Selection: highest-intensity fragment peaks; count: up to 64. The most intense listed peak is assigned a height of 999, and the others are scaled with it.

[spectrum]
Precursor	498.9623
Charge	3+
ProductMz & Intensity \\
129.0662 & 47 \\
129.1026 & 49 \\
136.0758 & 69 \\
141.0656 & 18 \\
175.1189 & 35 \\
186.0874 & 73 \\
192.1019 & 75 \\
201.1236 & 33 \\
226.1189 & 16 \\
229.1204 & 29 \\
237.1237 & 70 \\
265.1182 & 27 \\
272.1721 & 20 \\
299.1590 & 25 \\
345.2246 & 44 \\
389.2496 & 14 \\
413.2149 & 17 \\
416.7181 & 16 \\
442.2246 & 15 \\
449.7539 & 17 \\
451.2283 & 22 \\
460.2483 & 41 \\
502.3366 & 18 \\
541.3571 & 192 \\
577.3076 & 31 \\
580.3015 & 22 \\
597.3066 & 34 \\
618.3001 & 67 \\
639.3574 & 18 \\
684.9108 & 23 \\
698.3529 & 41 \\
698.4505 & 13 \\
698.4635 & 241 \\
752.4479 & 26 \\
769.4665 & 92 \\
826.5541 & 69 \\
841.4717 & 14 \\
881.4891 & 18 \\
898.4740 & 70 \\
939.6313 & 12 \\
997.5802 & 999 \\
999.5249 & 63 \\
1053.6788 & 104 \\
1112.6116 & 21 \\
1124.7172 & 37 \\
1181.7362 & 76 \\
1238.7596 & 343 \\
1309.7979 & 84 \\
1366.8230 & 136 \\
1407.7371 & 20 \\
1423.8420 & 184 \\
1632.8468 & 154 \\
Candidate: AGGAGGAGGLKPVIITR (confidence 0.99)
Calculated monoisotopic mass: 1493.8678 Da
Precursor mass error: -1.8 ppm
Bonds covered: 13 of 16
Protein match: Immunoglobulin-binding protein 1 (LOC113496598, A0A7E5VU46)
Species: Trichoplusia ni
Order not fixed by the main ion series: P12-V13, I15-T16
Peaks accounted for: 1238.76: y13, 1423.84: y16, 1366.82: y15, 1053.68: y10, 1309.80: y14, 1181.74: y12, 186.09: b3, 826.55: y7, 129.07: b2, 1124.72: y11, 175.12: y1, 502.34: y4, 389.25: y3, 698.45: y6, 939.63: y8

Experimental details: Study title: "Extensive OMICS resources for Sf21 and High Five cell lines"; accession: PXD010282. Organisms in this study: Spodoptera frugiperda and Trichoplusia ni. The sample: strain: High Five; material: cells; extract: tryptic peptides, high pH reversed-phase prefractionated; method: MaxQuant Andromeda peak list, HCD FTMS. Proteins were digested with trypsin. These are deconvoluted peaks, so an ion of higher charge, the precursor included, can appear at its 1+ m/z.